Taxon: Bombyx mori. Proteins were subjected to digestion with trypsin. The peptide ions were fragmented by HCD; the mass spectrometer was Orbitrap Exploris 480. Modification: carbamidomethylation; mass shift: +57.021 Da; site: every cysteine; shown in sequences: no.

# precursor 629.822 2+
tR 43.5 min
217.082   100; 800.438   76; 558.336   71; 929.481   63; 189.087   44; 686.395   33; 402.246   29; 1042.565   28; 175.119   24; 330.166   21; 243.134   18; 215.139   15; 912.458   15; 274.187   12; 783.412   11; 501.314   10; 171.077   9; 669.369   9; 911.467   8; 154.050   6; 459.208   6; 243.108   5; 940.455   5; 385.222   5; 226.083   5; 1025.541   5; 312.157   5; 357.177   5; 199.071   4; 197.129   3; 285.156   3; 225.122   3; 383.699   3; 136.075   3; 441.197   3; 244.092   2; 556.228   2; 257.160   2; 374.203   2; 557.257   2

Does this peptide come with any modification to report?
None to report.

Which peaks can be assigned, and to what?
y1 = 175.119, y2 = 274.187, y3 = 402.246, y4 = 501.314, y5 = 558.336, y6 = 686.395, y7 = 800.438, y8 = 929.481, y9 = 1042.565, b2 = 217.082, b3 = 330.166, b4 = 459.208, y2-NH3 = 257.160, y3-NH3 = 385.222, y6-NH3 = 669.369, y7-NH3 = 783.412, y8-H2O = 911.467, y8-NH3 = 912.458, y9-NH3 = 1025.541, b2-H2O = 199.071, b3-H2O = 312.157, b4-H2O = 441.197, b5-NH3 = 556.228, a2 = 189.087, internal-EL-CO = 215.139, internal-EL-H2O = 225.122, internal-EN-H2O = 226.083, internal-NQ = 243.108, internal-EL = 243.134, internal-EN = 244.092, internal-QGV = 285.156, internal-LEN = 357.177

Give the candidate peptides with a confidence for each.
SELENQGVQVR, 99%

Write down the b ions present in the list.
b2, b3 and b4.

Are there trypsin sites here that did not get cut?
No missed sites.